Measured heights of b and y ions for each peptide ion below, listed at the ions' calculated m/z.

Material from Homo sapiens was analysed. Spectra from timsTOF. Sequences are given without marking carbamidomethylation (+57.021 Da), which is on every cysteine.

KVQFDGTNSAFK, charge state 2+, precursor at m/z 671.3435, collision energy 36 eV
{356.23, 885} <b3>
{365.22, 999} <y3>
{503.30, 942} <b4>
{618.32, 863} <b5>
{667.34, 704} <y6>
{724.36, 443} <y7>
{776.39, 829} <b7>
{839.39, 636} <y8>
{890.44, 738} <b8>
{977.47, 579} <b9>
{986.46, 988} <y9>
{1114.52, 636} <y10>
{1213.58, 613} <y11>

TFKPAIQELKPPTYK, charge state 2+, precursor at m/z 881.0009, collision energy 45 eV
{310.18, 596} <y2>
{377.22, 955} <b3>
{474.27, 228} <b4>
{508.28, 456} <y4>
{605.33, 631} <y5>
{658.39, 210} <b6>
{733.42, 631} <y6>
{786.45, 526} <b7>
{975.55, 88} <y8>
{1028.58, 999} <b9>
{1103.61, 228} <y9>
{1156.67, 219} <b10>
{1384.78, 587} <y12>

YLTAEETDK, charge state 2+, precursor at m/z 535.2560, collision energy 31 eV
{262.14, 116} <y2>
{277.15, 131} <b2>
{363.19, 289} <y3>
{378.20, 146} <b3>
{492.23, 288} <y4>
{621.27, 256} <y5>
{692.31, 288} <y6>
{707.32, 109} <b6>
{793.36, 999} <y7>
{906.44, 151} <y8>

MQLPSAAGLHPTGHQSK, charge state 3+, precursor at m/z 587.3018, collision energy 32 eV
{260.11, 541} <b2>
{373.19, 162} <b3>
{499.26, 240} <y4>
{556.28, 480} <y5>
{602.81, 999} <b12^2>
{645.83, 329} <y13^2>
{657.33, 307} <y6>
{694.36, 374} <y14^2>
{750.90, 725} <y15^2>
{754.38, 402} <y7>
{891.44, 474} <y8>
{1061.55, 190} <y10>
{1132.59, 402} <y11>
{1203.62, 329} <y12>
{1204.61, 268} <b12>

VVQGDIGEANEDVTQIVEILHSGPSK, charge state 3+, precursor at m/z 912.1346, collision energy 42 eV
{327.20, 800} <b3>
{363.20, 506} <y7^2>
{384.22, 224} <b4>
{388.22, 543} <y4>
{419.74, 141} <y8^2>
{475.25, 908} <y5>
{484.26, 278} <y9^2>
{499.25, 788} <b5>
{533.80, 485} <y10^2>
{590.34, 216} <y11^2>
{612.31, 999} <y6>
{612.34, 220} <b6>
{669.36, 249} <b7>
{704.89, 352} <y13^2>
{725.39, 377} <y7>
{754.43, 257} <y14^2>
{798.40, 642} <b8>
{811.94, 211} <y15^2>
{838.48, 572} <y8>
{869.44, 257} <b9>
{876.46, 307} <y16^2>
{933.48, 286} <y17^2>
{967.52, 564} <y9>
{969.00, 614} <y18^2>
{1033.52, 245} <y19^2>
{1062.03, 676} <y20^2>
{1066.59, 543} <y10>
{1112.52, 145} <b11>
{1118.58, 211} <y21^2>
{1176.09, 265} <y22^2>
{1179.67, 166} <y11>
{1204.60, 336} <y23^2>
{1268.63, 290} <y24^2>
{1307.73, 37} <y12>
{1318.16, 211} <y25^2>
{1408.78, 83} <y13>
{1622.87, 203} <y15>